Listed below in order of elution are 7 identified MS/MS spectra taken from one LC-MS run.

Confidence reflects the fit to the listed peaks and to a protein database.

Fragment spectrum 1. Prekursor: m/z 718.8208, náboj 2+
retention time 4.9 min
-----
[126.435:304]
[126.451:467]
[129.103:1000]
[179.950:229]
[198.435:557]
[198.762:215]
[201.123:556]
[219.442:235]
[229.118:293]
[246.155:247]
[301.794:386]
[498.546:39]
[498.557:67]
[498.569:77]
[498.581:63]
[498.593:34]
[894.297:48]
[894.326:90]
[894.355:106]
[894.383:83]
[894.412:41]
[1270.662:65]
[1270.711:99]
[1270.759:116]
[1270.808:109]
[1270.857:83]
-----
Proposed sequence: DLADKM(ox)ENEEAR
Estimated probability: 0.90
Explained peaks:
-----
[126.435:304] unknown
[126.451:467] unknown
[129.103:1000] unknown
[179.950:229] unknown
[198.435:557] unknown
[198.762:215] unknown
[201.123:556] a2+
[219.442:235] unknown
[229.118:293] b2+
[246.155:247] y2+
[301.794:386] unknown
[498.546:39] unknown
[498.557:67] unknown
[498.569:77] unknown
[498.581:63] unknown
[498.593:34] unknown
[894.297:48] unknown
[894.326:90] unknown
[894.355:106] y7+
[894.383:83] unknown
[894.412:41] unknown
[1270.662:65] unknown
[1270.711:99] unknown
[1270.759:116] unknown
[1270.808:109] unknown
[1270.857:83] unknown
-----

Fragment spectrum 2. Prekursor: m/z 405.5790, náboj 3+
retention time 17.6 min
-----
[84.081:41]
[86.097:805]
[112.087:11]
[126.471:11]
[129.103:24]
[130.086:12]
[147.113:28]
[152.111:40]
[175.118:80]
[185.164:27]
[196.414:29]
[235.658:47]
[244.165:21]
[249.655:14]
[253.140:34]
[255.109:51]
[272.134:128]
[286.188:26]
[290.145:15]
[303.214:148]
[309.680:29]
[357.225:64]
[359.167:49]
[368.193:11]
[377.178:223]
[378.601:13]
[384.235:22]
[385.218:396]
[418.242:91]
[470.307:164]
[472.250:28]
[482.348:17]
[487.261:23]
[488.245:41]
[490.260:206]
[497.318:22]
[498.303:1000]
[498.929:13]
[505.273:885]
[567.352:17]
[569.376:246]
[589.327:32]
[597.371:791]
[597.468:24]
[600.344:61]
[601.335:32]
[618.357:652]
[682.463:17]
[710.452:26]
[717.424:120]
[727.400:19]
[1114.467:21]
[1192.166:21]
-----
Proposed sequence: DRIIVLSDRK
Estimated probability: 0.99
Explained peaks:
-----
[84.081:41] immonium K-NH3
[86.097:805] immonium L/I
[112.087:11] immonium R-NH3
[126.471:11] unknown
[129.103:24] y1-H2O+
[130.086:12] y1-NH3+
[147.113:28] y1+
[152.111:40] y2++
[175.118:80] unknown
[185.164:27] unknown
[196.414:29] unknown
[235.658:47] unknown
[244.165:21] unknown
[249.655:14] b4++
[253.140:34] y4++
[255.109:51] b2-NH3+
[272.134:128] b2+
[286.188:26] y2-NH3+
[290.145:15] unknown
[303.214:148] y2+
[309.680:29] y5++
[357.225:64] a3+
[359.167:49] internal SDR
[368.193:11] b3-NH3+
[377.178:223] unknown
[378.601:13] unknown
[384.235:22] unknown
[385.218:396] b3+
[418.242:91] y3+
[470.307:164] a4+
[472.250:28] internal LSDR
[482.348:17] internal RIIV
[487.261:23] y4-H2O+
[488.245:41] y4-NH3+
[490.260:206] unknown
[497.318:22] unknown
[498.303:1000] b4+
[498.929:13] unknown
[505.273:885] y4+
[567.352:17] unknown
[569.376:246] a5+
[589.327:32] unknown
[597.371:791] b5+
[597.468:24] unknown
[600.344:61] y5-H2O+
[601.335:32] y5-NH3+
[618.357:652] y5+
[682.463:17] a6+
[710.452:26] b6+
[717.424:120] y6+
[727.400:19] unknown
[1114.467:21] unknown
[1192.166:21] unknown
-----

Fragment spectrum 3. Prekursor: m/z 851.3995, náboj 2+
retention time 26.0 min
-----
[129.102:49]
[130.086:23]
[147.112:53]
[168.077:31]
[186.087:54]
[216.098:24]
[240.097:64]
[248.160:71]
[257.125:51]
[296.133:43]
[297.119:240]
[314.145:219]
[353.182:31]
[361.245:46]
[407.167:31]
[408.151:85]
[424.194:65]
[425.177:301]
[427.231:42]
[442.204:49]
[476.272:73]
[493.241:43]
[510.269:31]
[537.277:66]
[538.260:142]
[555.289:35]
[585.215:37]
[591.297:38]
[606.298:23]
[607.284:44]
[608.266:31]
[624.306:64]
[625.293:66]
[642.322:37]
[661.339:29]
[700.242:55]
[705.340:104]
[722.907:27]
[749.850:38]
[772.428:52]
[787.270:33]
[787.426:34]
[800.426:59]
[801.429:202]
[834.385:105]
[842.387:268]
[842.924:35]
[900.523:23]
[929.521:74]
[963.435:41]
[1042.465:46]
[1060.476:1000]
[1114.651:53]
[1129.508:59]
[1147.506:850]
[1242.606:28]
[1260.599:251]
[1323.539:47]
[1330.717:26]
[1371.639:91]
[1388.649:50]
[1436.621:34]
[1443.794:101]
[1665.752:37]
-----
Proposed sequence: QGQQLSPEENDDLTK
Estimated probability: 0.99
Explained peaks:
-----
[129.102:49] y1-H2O+
[130.086:23] y1-NH3+
[147.112:53] y1+
[168.077:31] b2-H2O+
[186.087:54] b2+
[216.098:24] unknown
[240.097:64] unknown
[248.160:71] y2+
[257.125:51] internal QQ
[296.133:43] b3-H2O+
[297.119:240] b3-NH3+
[314.145:219] b3+
[353.182:31] unknown
[361.245:46] y3+
[407.167:31] unknown
[408.151:85] unknown
[424.194:65] b4-H2O+
[425.177:301] b4-NH3+
[427.231:42] internal GQQL
[442.204:49] b4+
[476.272:73] y4+
[493.241:43] unknown
[510.269:31] unknown
[537.277:66] b5-H2O+
[538.260:142] b5-NH3+
[555.289:35] b5+
[585.215:37] internal PEEND
[591.297:38] y5+
[606.298:23] unknown
[607.284:44] unknown
[608.266:31] unknown
[624.306:64] b6-H2O+
[625.293:66] b6-NH3+
[642.322:37] b6+
[661.339:29] unknown
[700.242:55] internal PEENDD
[705.340:104] y6+
[722.907:27] unknown
[749.850:38] y13-H2O++
[772.428:52] unknown
[787.270:33] unknown
[787.426:34] unknown
[800.426:59] unknown
[801.429:202] unknown
[834.385:105] y7+
[842.387:268] precursor-H2O++
[842.924:35] unknown
[900.523:23] unknown
[929.521:74] unknown
[963.435:41] y8+
[1042.465:46] y9-H2O+
[1060.476:1000] y9+
[1114.651:53] unknown
[1129.508:59] y10-H2O+
[1147.506:850] y10+
[1242.606:28] unknown
[1260.599:251] y11+
[1323.539:47] b12-H2O+
[1330.717:26] unknown
[1371.639:91] y12-NH3+
[1388.649:50] y12+
[1436.621:34] b13-H2O+
[1443.794:101] unknown
[1665.752:37] unknown
-----

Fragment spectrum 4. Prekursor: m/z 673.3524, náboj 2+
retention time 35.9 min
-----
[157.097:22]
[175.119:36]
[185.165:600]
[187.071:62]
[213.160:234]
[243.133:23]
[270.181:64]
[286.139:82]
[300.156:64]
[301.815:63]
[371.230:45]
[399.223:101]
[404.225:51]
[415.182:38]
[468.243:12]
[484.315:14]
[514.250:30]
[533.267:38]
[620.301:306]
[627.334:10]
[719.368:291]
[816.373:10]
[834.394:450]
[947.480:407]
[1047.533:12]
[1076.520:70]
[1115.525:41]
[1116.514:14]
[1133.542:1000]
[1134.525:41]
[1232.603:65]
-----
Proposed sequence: IVGELDVSETQR
Estimated probability: 0.99
Explained peaks:
-----
[157.097:22] internal VG
[175.119:36] y1+
[185.165:600] a2+
[187.071:62] internal GE
[213.160:234] b2+
[243.133:23] internal EL
[270.181:64] b3+
[286.139:82] internal VGE
[300.156:64] internal GEL
[301.815:63] unknown
[371.230:45] a4+
[399.223:101] b4+
[404.225:51] y3+
[415.182:38] internal GELD
[468.243:12] unknown
[484.315:14] unknown
[514.250:30] unknown
[533.267:38] y4+
[620.301:306] y5+
[627.334:10] b6+
[719.368:291] y6+
[816.373:10] unknown
[834.394:450] y7+
[947.480:407] y8+
[1047.533:12] unknown
[1076.520:70] y9+
[1115.525:41] y10-H2O+
[1116.514:14] y10-NH3+
[1133.542:1000] y10+
[1134.525:41] unknown
[1232.603:65] y11+
-----

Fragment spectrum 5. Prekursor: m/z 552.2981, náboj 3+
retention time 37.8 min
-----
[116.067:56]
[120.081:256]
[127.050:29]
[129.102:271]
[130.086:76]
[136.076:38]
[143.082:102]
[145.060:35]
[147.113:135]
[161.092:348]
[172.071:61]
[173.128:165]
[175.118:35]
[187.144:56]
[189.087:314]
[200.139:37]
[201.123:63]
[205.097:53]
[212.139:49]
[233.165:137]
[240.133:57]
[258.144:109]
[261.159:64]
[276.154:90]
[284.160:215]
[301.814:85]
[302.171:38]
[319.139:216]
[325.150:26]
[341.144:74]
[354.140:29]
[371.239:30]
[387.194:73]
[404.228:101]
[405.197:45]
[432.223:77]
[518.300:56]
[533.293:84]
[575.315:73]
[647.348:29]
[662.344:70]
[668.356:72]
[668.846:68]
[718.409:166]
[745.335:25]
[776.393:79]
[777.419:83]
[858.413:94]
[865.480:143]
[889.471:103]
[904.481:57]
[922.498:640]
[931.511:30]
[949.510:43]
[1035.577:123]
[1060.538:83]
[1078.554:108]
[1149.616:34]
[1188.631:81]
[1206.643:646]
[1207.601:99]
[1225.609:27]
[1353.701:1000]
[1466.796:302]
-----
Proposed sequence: TSIFGNLGFGKKEEK
Estimated probability: 0.99
Explained peaks:
-----
[116.067:56] unknown
[120.081:256] immonium F
[127.050:29] unknown
[129.102:271] y1-H2O+
[130.086:76] y1-NH3+
[136.076:38] unknown
[143.082:102] unknown
[145.060:35] unknown
[147.113:135] y1+
[161.092:348] a2+
[172.071:61] internal GN
[173.128:165] internal SI-CO
[175.118:35] unknown
[187.144:56] unknown
[189.087:314] b2+
[200.139:37] unknown
[201.123:63] internal SI
[205.097:53] internal FG
[212.139:49] unknown
[233.165:137] internal IF-CO
[240.133:57] unknown
[258.144:109] y2-H2O+
[261.159:64] internal IF
[276.154:90] y2+
[284.160:215] b3-H2O+
[301.814:85] unknown
[302.171:38] b3+
[319.139:216] internal FGN
[325.150:26] unknown
[341.144:74] unknown
[354.140:29] unknown
[371.239:30] unknown
[387.194:73] unknown
[404.228:101] unknown
[405.197:45] y3+
[432.223:77] internal IFGN
[518.300:56] y9++
[533.293:84] y4+
[575.315:73] y10++
[647.348:29] unknown
[662.344:70] unknown
[668.356:72] y12-H2O++
[668.846:68] y12-NH3++
[718.409:166] y6+
[745.335:25] unknown
[776.393:79] unknown
[777.419:83] y14++
[858.413:94] unknown
[865.480:143] y7+
[889.471:103] unknown
[904.481:57] y8-H2O+
[922.498:640] y8+
[931.511:30] unknown
[949.510:43] unknown
[1035.577:123] y9+
[1060.538:83] unknown
[1078.554:108] unknown
[1149.616:34] y10+
[1188.631:81] y11-H2O+
[1206.643:646] y11+
[1207.601:99] unknown
[1225.609:27] unknown
[1353.701:1000] unknown
[1466.796:302] y13+
-----

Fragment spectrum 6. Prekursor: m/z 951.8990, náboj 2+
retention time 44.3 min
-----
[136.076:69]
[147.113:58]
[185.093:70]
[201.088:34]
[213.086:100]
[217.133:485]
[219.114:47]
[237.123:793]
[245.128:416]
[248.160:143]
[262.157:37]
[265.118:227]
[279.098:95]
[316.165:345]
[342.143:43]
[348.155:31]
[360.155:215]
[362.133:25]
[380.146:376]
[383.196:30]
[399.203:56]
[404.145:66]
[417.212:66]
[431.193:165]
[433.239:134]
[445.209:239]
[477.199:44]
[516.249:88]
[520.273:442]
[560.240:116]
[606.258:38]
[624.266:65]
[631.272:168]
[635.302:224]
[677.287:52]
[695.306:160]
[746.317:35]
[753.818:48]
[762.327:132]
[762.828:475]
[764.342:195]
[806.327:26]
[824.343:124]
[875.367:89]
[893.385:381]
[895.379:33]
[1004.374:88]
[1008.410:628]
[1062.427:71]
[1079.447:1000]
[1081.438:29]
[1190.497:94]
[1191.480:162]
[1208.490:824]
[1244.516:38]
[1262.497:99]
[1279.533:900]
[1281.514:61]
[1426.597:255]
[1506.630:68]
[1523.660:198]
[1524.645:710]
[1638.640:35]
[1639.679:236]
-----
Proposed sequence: TYDPFAEADEEDSGQTK
Estimated probability: 0.99
Explained peaks:
-----
[136.076:69] immonium Y
[147.113:58] y1+
[185.093:70] internal DP-CO
[201.088:34] internal AE
[213.086:100] internal DP
[217.133:485] internal PF-CO
[219.114:47] internal FA
[237.123:793] a2+
[245.128:416] internal PF
[248.160:143] y2+
[262.157:37] unknown
[265.118:227] b2+
[279.098:95] internal YD
[316.165:345] internal PFA
[342.143:43] unknown
[348.155:31] internal FAE
[360.155:215] internal DPF
[362.133:25] b3-H2O+
[380.146:376] b3+
[383.196:30] unknown
[399.203:56] unknown
[404.145:66] unknown
[417.212:66] unknown
[431.193:165] internal DPFA
[433.239:134] y4+
[445.209:239] internal PFAE
[477.199:44] b4+
[516.249:88] internal PFAEA
[520.273:442] y5+
[560.240:116] unknown
[606.258:38] b5-H2O+
[624.266:65] b5+
[631.272:168] internal PFAEAD
[635.302:224] y6+
[677.287:52] b6-H2O+
[695.306:160] b6+
[746.317:35] unknown
[753.818:48] y14-NH3++
[762.327:132] y14++
[762.828:475] unknown
[764.342:195] y7+
[806.327:26] b7-H2O+
[824.343:124] b7+
[875.367:89] y8-H2O+
[893.385:381] y8+
[895.379:33] b8+
[1004.374:88] unknown
[1008.410:628] y9+
[1062.427:71] y10-NH3+
[1079.447:1000] y10+
[1081.438:29] unknown
[1190.497:94] unknown
[1191.480:162] y11-NH3+
[1208.490:824] y11+
[1244.516:38] unknown
[1262.497:99] y12-NH3+
[1279.533:900] y12+
[1281.514:61] unknown
[1426.597:255] y13+
[1506.630:68] y14-NH3+
[1523.660:198] y14+
[1524.645:710] unknown
[1638.640:35] unknown
[1639.679:236] unknown
-----

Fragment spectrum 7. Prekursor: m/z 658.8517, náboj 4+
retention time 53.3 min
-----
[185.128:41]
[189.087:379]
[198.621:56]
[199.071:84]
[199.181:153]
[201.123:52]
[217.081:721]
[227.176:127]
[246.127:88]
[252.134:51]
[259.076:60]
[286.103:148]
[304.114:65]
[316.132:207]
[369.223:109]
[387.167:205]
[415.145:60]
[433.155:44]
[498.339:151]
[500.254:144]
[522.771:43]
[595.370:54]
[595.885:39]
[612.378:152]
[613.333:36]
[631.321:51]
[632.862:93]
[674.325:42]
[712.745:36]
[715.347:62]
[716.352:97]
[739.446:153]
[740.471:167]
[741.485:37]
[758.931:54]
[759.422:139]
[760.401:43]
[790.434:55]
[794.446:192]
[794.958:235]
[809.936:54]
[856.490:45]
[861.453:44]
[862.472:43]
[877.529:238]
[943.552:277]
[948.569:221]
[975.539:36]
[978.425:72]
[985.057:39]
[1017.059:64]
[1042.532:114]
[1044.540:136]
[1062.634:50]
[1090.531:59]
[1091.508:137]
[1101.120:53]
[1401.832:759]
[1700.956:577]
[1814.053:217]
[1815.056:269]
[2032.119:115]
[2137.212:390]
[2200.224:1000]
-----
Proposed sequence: TDSEPAM(ox)ALLADPDKLAHKNPLIR
Estimated probability: 0.99
Explained peaks:
-----
[185.128:41] internal AL
[189.087:379] a2+
[198.621:56] unknown
[199.071:84] b2-H2O+
[199.181:153] internal LL-CO
[201.123:52] unknown
[217.081:721] b2+
[227.176:127] internal LL
[246.127:88] unknown
[252.134:51] unknown
[259.076:60] unknown
[286.103:148] b3-H2O+
[304.114:65] b3+
[316.132:207] internal PAM(ox)
[369.223:109] unknown
[387.167:205] internal PAM(ox)A
[415.145:60] b4-H2O+
[433.155:44] b4+
[498.339:151] y4+
[500.254:144] internal PAM(ox)AL
[522.771:43] unknown
[595.370:54] y10++
[595.885:39] unknown
[612.378:152] y5+
[613.333:36] internal PAM(ox)ALL
[631.321:51] unknown
[632.862:93] unknown
[674.325:42] b19+++
[712.745:36] unknown
[715.347:62] unknown
[716.352:97] unknown
[739.446:153] unknown
[740.471:167] y6+
[741.485:37] unknown
[758.931:54] y13++
[759.422:139] unknown
[760.401:43] unknown
[790.434:55] unknown
[794.446:192] y14++
[794.958:235] unknown
[809.936:54] unknown
[856.490:45] unknown
[861.453:44] unknown
[862.472:43] unknown
[877.529:238] y7+
[943.552:277] unknown
[948.569:221] y8+
[975.539:36] unknown
[978.425:72] unknown
[985.057:39] unknown
[1017.059:64] unknown
[1042.532:114] unknown
[1044.540:136] unknown
[1062.634:50] unknown
[1090.531:59] unknown
[1091.508:137] unknown
[1101.120:53] unknown
[1401.832:759] y12+
[1700.956:577] y15+
[1814.053:217] y16+
[1815.056:269] y16+ 13C
[2032.119:115] y18+
[2137.212:390] unknown
[2200.224:1000] y20+
-----

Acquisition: The sample was sourced from Sordaria macrospora. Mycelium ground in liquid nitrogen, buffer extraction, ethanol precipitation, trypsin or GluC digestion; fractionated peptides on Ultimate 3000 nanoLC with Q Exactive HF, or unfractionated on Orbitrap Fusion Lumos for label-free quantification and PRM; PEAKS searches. Recorded for this sample: strain: R19027 (wild type); genotype: wild type; genome: PRJNA391581; material: mycelium; time: 7 days; medium: BMM liquid medium; method: trypsin digestion, pH 8. Cleavage enzyme: trypsin.